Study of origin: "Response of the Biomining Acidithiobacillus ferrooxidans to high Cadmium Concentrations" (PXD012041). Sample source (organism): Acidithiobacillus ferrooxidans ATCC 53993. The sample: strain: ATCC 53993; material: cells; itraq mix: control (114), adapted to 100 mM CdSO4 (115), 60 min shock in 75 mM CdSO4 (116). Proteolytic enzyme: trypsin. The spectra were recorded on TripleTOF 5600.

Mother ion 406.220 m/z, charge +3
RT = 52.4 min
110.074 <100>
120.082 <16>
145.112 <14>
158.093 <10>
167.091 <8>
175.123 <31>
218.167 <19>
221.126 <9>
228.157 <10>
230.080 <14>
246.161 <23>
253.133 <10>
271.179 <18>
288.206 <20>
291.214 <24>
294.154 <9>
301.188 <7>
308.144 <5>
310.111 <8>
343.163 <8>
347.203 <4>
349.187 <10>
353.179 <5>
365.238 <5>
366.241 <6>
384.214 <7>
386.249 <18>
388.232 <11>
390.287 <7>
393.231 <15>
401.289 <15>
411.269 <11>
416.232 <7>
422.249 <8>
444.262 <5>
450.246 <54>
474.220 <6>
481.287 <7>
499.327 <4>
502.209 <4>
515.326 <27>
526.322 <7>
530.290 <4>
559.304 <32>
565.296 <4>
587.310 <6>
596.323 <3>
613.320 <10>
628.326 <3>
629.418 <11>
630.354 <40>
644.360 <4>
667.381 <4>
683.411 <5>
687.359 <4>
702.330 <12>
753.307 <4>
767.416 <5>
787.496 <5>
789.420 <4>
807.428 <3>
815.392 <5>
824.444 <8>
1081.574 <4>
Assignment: (+144.10)-TFGHDNLLR
Reliability: likely, 65%
Other contenders: (+144.10)-TFGHDNLIR - long shot, 30%
Neutral mass: 1215.638 Da
Labelled peaks (top candidate): 110.074 = immonium H; 120.082 = immonium F; 158.093 = y1-NH3; 230.080 = int(DN); 246.161 = b1; 271.179 = y2-NH3; 288.206 = y2; 294.154 = b4^2+; 343.163 = int(DNL); 384.214 = y6^2+; 393.231 = b2; 401.289 = y3; 422.249 = a3; 450.246 = b3; 515.326 = y4; 587.310 = b4; 613.320 = y5-NH3; 630.354 = y5; 702.330 = b5; 767.416 = y6; 824.444 = y7